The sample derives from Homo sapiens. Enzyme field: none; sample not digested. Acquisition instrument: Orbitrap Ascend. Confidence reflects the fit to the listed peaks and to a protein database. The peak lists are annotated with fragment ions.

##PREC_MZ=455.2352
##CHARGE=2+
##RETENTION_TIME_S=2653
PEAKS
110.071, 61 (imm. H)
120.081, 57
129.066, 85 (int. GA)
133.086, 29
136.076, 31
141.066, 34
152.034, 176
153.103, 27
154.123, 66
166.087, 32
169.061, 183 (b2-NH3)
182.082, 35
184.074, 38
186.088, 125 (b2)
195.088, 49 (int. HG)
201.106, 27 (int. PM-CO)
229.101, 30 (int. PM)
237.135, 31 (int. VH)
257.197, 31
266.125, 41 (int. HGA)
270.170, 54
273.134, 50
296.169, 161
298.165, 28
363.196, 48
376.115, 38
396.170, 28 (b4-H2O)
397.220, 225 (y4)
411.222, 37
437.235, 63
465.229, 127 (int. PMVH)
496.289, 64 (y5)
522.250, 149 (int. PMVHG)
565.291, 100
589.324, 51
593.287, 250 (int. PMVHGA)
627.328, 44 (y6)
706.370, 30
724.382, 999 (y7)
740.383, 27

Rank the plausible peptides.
{"GQPMVHGAL": 0.99}

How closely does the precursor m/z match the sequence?
That is an error of +2.2 ppm, since the calculated m/z is 455.2342.

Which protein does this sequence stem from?
Tyrosine-protein phosphatase non-receptor type 23 (PTPN23, Q9H3S7), residues 1308 to 1316.